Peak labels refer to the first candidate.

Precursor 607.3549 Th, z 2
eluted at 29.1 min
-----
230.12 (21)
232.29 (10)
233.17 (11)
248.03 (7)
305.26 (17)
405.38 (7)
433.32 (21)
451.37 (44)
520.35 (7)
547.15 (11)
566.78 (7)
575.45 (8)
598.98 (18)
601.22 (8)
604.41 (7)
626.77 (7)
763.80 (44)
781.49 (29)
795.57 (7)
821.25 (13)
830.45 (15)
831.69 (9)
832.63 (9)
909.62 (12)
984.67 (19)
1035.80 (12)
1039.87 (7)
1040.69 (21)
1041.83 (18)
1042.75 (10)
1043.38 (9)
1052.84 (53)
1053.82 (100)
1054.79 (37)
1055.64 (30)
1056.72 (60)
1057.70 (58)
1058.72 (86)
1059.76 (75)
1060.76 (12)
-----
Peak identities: a2 = 405.38 | b2 = 433.32 | y1 = 451.37 | b3 = 520.35 | y5 = 781.49
Shortlist:
1. [TMTpro]-GASEGGK[TMTpro] (60%)
2. [TMTpro]-GAASGDK[TMTpro] (10%)
3. other (30%)

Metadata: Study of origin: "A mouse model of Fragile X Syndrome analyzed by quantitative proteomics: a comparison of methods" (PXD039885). The specimen is from Mus musculus. The sample: material: cerebellum; tmt mix: wild type and Fmr1 knockout. The proteins had been digested by trypsin. The instrument was Orbitrap Eclipse, and the fragmentation method was HCD. Fragment tolerance: 0.5 m/z.